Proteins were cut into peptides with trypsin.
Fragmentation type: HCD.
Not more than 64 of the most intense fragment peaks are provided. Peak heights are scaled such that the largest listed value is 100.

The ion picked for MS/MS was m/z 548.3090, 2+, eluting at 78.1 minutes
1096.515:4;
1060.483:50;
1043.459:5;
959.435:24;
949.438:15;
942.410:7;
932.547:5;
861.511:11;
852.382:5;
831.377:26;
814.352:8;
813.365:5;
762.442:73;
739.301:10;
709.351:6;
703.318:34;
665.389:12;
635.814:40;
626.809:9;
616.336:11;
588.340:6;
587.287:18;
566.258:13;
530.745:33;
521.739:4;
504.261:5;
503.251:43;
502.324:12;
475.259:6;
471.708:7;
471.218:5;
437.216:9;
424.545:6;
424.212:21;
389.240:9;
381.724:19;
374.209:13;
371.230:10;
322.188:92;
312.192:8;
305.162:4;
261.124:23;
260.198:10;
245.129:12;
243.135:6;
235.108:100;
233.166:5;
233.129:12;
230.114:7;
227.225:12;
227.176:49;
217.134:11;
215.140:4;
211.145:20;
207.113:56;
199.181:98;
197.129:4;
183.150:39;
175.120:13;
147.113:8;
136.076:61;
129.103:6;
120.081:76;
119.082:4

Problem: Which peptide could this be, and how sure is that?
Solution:
  YAVPYIEIK	near certain

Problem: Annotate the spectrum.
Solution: y1-H2O = 129.103, immonium Y = 136.076, y1 = 147.113, a2 = 207.113, b2 = 235.108, y2 = 260.198, y3-H2O = 371.230, int. PYI = 374.209, y6++ = 381.724, y3 = 389.240, y4 = 502.324, int. PYIE = 503.251, int. PYIEI = 616.336, y5 = 665.389, y6 = 762.442, y7 = 861.511, y8 = 932.547

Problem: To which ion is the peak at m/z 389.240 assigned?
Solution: What appears at m/z 389.240 is y3, namely the last 3 residues (EIK), charge 1+.

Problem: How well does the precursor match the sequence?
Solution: Expected m/z 548.3079; deviation +2.1 ppm.

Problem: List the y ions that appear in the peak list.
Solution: y1, y2, y3, y4, y5, y6, y7 and y8.